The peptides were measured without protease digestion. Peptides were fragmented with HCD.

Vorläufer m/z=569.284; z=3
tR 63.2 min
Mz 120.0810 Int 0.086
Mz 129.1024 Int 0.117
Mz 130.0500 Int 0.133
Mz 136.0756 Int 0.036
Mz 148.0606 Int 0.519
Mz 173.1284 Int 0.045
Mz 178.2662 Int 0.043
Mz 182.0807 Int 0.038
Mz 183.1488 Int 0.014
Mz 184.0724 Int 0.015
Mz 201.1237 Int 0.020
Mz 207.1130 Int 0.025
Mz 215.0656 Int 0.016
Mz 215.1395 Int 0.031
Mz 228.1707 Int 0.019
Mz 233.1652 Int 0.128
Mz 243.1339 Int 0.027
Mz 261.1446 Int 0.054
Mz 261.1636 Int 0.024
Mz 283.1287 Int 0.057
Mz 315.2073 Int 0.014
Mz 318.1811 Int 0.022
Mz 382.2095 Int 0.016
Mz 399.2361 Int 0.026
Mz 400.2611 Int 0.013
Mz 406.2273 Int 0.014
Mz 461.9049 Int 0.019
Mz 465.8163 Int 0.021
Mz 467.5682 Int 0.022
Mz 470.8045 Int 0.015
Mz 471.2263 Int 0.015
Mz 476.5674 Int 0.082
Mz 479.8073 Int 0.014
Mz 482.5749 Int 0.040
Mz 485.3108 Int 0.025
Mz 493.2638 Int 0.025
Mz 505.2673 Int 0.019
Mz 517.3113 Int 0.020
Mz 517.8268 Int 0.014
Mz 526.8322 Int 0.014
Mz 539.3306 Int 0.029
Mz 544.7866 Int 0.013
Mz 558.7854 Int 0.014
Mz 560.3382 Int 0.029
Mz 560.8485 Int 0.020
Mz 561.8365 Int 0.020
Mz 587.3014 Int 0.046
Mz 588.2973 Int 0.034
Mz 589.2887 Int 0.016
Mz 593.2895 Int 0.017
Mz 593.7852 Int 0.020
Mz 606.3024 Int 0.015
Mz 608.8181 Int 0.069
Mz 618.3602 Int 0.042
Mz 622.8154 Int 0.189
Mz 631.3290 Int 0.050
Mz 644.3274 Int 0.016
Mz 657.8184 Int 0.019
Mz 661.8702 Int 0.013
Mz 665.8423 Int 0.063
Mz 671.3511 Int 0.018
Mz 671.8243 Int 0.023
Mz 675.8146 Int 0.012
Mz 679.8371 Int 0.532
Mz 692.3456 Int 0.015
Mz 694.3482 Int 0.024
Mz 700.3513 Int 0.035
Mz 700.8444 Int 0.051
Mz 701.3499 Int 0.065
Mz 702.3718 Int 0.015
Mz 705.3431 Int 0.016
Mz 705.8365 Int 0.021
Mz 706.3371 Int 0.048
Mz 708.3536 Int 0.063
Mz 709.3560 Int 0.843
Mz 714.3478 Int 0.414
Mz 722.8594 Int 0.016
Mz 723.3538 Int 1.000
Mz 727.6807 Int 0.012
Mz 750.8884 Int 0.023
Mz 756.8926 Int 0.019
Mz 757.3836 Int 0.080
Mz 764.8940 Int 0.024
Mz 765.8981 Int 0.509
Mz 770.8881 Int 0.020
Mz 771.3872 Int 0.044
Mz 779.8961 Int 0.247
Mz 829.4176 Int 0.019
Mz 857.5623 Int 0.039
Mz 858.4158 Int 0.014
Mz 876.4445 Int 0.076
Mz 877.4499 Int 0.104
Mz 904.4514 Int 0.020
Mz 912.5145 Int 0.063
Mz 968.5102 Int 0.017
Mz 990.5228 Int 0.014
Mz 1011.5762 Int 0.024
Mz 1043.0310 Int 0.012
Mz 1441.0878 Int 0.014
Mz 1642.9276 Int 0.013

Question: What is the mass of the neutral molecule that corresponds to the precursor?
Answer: 1704.830 Da, the result of (m/z minus 1.00728) times 3.

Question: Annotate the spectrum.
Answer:
148.06 y1 +E
261.14 y2 +L
243.13 b2 +LE
399.24 b3 +R
587.30 b5 +MG
829.42 b7 +LE
493.26 b8^2+ +R
558.79 b9^2+ +M
622.82 b11^2+ +GA
679.84 b12^2+ +N
723.35 b13^2+ +S
779.90 b14^2+ +L
130.05 y1-H2O
382.21 b3-NH3
714.35 b13-H2O^2+
770.89 b14-H2O^2+
771.39 b14-NH3^2+
215.14 a2
173.13 internal-SL-CO
201.12 internal-SL

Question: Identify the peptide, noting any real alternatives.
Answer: LERMGLERMGANSLE
Probability correct: 99%

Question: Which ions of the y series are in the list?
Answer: y1 and y2.

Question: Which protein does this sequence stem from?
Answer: Heterogeneous nuclear ribonucleoprotein M (HNRNPM, P52272), residues 563 to 577.

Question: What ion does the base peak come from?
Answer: m/z 723.3538 corresponds to b13^2+, i.e. the first 13 residues (LERMGLERMGANS), charge 2+.